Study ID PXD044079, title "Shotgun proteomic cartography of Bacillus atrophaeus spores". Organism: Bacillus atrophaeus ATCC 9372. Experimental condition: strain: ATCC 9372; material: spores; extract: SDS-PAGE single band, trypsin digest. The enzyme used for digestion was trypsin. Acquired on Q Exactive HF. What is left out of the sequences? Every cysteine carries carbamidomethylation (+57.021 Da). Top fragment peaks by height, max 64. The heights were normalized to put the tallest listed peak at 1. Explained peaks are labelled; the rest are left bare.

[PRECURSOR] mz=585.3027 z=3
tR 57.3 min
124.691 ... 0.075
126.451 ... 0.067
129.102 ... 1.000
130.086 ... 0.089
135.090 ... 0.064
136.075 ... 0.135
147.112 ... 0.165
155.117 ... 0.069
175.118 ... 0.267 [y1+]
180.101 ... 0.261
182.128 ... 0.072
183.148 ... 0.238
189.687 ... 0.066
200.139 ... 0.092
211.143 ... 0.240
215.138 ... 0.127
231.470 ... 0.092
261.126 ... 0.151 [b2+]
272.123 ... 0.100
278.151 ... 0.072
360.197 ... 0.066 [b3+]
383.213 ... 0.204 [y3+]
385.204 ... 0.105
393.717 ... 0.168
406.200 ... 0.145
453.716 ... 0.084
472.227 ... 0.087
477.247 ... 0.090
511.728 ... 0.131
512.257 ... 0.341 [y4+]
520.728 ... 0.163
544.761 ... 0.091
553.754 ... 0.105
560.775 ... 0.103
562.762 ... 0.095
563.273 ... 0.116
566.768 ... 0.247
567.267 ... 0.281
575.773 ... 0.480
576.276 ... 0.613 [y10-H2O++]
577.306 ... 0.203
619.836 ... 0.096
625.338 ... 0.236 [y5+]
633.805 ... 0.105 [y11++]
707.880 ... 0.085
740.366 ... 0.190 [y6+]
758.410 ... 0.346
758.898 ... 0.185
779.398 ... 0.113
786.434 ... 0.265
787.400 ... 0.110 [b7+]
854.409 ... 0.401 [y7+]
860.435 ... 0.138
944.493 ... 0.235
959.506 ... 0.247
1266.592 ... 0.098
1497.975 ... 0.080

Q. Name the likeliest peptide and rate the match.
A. IM[Oxidation]VKPDSINDLEAHR
Reliability: confident, 99%

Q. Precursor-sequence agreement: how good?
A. That is an error of +1.9 ppm, since the calculated m/z is 585.3016.